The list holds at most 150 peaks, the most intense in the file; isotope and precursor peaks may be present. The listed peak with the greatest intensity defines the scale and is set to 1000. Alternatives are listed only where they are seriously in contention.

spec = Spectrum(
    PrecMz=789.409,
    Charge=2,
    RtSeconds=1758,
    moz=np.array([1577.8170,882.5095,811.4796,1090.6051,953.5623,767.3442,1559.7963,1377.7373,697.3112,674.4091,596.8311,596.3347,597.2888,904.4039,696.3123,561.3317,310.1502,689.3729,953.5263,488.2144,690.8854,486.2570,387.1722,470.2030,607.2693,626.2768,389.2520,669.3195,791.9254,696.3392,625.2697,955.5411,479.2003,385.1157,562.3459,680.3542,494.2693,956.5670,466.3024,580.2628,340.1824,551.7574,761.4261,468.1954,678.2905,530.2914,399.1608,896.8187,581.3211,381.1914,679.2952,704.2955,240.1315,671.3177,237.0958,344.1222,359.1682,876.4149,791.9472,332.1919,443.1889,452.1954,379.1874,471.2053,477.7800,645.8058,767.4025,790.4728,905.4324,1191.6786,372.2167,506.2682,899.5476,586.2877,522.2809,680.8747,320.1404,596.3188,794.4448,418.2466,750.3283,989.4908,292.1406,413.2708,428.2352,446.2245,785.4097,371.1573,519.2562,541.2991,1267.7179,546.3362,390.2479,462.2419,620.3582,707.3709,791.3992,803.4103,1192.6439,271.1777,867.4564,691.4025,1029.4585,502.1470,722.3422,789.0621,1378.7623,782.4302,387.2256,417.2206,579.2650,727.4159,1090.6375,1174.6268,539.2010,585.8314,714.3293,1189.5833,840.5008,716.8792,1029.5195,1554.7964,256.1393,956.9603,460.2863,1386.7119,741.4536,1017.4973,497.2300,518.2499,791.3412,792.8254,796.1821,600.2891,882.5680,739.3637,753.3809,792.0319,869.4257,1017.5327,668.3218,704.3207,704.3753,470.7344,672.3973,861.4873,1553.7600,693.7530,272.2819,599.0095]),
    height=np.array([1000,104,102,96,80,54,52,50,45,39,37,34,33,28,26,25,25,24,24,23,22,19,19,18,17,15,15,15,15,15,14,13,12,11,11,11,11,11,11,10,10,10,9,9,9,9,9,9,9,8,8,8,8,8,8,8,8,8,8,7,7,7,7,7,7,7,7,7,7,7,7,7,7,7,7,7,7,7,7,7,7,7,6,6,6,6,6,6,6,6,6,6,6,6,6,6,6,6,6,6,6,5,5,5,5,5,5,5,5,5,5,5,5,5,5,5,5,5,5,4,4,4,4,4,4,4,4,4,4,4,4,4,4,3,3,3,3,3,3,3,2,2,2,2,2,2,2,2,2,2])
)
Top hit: AEWTHAAHLTATLR
How sure: secure, 99%
Modified residues: none; Explained intensity: 69%; Bonds covered: 11 of 13; Source protein: Uncharacterized protein (CCNA_03005, A0A0H3CC33); Residues: 24-37; Protein's organism: Caulobacter vibrioides; Neutral mass: 1576.803 Da; Order not fixed by the main ion series: A1-E2, L13-R14
What each peak is: y2-NH3 271.1777, int. THA-H2O 292.1406, int. THA 310.1502, a3 359.1682, y3-NH3 372.2167, b3 387.1722, int. LTAT 387.2256, y3 389.2520, y4 460.2863, b4-H2O 470.2030, b4-H2O M+1 471.2053, b4 488.2144, y5 561.3317, b11-H2O^2 586.2877, y11^2 596.3347, y11^2 M+1 596.8311, b5-H2O 607.2693, b5 625.2697, b12^2 645.8058, y6 674.4091, b6-H2O 678.2905, y12-H2O^2 680.3542, y12^2 689.3729, b6 696.3123, b7 767.3442, y7-NH3 794.4448, y7 811.4796, a8 876.4149, y8 882.5095, b8 904.4039, y9 953.5623, a9 989.4908, b9 1017.4973, y10 1090.6051, y11-NH3 1174.6268, b11 1189.5833, y11 1191.6786, y12 1377.7373, parent 1577.8170

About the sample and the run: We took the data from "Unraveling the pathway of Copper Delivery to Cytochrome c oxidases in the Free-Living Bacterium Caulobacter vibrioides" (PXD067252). Organism: Caulobacter vibrioides NA1000. Sample details: strain: NA1000; material: whole cells. Peptides were generated by digestion with trypsin. Spectra from timsTOF Pro.